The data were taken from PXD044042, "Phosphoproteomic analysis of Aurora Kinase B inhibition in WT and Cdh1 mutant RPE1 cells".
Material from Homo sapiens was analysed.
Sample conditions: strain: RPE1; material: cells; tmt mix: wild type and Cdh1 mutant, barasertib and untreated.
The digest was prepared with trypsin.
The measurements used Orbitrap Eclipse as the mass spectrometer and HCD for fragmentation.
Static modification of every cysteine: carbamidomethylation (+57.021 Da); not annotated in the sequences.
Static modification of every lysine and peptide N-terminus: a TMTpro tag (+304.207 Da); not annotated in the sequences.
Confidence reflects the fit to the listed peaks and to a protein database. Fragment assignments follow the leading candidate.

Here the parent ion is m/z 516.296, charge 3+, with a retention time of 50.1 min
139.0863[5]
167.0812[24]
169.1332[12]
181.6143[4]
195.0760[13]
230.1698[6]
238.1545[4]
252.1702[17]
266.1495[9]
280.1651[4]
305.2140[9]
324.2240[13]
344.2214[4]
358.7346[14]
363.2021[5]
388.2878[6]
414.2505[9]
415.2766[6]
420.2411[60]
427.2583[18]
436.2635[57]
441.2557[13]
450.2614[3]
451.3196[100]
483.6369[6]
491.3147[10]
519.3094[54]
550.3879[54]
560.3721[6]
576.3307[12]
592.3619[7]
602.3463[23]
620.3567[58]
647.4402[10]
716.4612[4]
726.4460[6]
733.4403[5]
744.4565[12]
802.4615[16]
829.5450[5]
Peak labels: y1 at 451.3196, y2 at 550.3879, y3 at 647.4402, y3^2+ at 324.2240, b1 at 420.2411, b2 at 519.3094, b3 at 620.3567, b4 at 733.4403, y4-H3PO4 at 716.4612, y4-H3PO4^2+ at 358.7346, y5-H3PO4 at 829.5450, y5-H3PO4^2+ at 415.2766, b3-H2O at 602.3463, b5-H3PO4 at 802.4615, a2 at 491.3147, a3 at 592.3619, precursor-H3PO4^3+ at 483.6369, cleaved tag at 305.2140
Suggested sequence: DVTLS[Phospho]PVK
Probability correct: 99%
Mods: phosphorylation on S5
Elemental formula: C54[13C]14H118N11[15N]4O22P
Theoretical neutral mass: 1545.8665 Da
Bond coverage: 7 of 7
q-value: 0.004
From protein: Biorientation of chromosomes in cell division protein 1-like 1 (BOD1L1, Q8NFC6)
Location: 1527-1534
Protein's organism: Homo sapiens